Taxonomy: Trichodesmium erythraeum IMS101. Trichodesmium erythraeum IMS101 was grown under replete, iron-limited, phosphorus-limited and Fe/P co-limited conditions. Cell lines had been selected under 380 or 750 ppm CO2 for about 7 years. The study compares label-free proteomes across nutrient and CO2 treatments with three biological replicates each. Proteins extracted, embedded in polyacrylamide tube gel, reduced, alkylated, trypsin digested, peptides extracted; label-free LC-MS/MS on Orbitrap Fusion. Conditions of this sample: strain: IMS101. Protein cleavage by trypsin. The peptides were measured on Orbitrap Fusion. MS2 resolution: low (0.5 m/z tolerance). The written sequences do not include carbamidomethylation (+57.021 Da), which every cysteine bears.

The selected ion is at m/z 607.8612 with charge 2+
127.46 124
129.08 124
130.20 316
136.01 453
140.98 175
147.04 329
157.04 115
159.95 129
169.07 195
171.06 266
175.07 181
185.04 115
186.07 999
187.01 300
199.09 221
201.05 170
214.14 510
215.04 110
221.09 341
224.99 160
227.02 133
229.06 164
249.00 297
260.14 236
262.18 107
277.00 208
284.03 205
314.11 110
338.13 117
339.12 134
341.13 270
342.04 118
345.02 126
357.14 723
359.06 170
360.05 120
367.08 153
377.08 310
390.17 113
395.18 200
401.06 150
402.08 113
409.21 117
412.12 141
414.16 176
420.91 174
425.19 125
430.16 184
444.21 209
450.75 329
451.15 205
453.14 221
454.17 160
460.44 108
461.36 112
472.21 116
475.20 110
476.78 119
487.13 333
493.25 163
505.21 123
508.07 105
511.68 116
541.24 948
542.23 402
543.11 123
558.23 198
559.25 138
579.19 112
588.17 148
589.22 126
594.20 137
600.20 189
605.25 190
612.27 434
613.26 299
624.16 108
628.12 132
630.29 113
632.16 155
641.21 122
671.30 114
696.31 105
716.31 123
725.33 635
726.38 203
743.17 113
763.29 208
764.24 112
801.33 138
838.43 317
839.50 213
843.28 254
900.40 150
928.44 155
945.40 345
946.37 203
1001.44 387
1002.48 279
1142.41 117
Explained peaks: 147.04 y1 +K, 260.14 y2 +L, 357.14 y3 +P, 444.21 y4 +S, 541.24 y5 +P, 612.27 y6 +A, 725.33 y7 +I, 838.43 y8 +L, 1001.44 y9 +Y, 214.14 b2 +NV, 377.08 b3 +Y, 339.12 y3-H2O, 359.06 b3-H2O, 472.21 b4-H2O, 186.07 a2, 136.01 Imm-Y, 542.23 y5 iso1, 726.38 y7 iso1, 839.50 y8 iso1, 1002.48 y9 iso1
Top candidate: NVYLIAPSPLK [confident, 99%]
Formula: C58H95N13O15; Theoretical neutral mass: 1213.7071 Da; Precursor mass error: +0.6 ppm; Taxon: Trichodesmium erythraeum; Neutral mass: 1213.708 Da; Residues the ladder does not order: N1-V2